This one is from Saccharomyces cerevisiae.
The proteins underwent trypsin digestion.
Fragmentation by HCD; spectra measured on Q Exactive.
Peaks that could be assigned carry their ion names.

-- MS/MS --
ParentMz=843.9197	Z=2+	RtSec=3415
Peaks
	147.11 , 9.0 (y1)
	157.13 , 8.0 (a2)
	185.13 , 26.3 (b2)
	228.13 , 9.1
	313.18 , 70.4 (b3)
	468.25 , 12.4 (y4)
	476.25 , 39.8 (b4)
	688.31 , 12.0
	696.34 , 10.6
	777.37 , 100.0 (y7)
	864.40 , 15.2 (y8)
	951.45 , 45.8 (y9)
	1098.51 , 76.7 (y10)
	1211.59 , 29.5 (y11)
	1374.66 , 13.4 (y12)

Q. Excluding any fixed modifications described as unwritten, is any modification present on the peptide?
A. None to report.

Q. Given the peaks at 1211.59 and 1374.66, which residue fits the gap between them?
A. gap=163.07; residue=tyrosine (Y); residue mass=163.06

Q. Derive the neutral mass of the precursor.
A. Mass (neutral) 1685.825 Da, computed as (m/z − 1.00728) × 2.

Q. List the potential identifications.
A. ALQYIFSSPPDYGTK (very high, 99%)

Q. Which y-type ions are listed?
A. y1, y4, y7, y8, y9, y10, y11 and y12.

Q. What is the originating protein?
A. GTPase-activating protein SAC7 (SAC7, P17121), residues 183 to 197.

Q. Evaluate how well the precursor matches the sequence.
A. -3.1 ppm, based on a calculated m/z of 843.9223.

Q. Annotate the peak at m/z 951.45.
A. At m/z 951.45 the ion is y9, which denotes the last 9 residues (SSPPDYGTK), charge 1+.